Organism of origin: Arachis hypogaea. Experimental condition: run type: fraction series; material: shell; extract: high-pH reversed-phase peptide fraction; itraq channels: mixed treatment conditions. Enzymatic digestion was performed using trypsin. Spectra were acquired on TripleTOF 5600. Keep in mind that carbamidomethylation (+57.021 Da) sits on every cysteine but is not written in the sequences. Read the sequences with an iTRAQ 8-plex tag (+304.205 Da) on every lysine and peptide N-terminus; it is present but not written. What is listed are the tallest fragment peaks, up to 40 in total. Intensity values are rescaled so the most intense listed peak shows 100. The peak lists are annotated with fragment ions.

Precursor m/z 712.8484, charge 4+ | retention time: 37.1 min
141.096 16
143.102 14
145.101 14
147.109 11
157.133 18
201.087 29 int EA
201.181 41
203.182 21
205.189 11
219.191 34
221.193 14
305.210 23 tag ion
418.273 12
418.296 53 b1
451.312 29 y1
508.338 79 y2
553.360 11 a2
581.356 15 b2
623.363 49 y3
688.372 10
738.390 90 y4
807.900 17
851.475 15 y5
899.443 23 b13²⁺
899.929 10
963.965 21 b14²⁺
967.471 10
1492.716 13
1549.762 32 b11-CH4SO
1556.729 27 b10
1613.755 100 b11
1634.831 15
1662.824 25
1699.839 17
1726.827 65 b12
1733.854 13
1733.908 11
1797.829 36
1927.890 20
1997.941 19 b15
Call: LYM[Oxidation]EARPMEDGLAEAIDDGK - 60% / LYMEARPM[Oxidation]EDGLAEAIDDGK - 40%
The site of the modification is ambiguous.
Precursor neutral mass: 2847.364 Da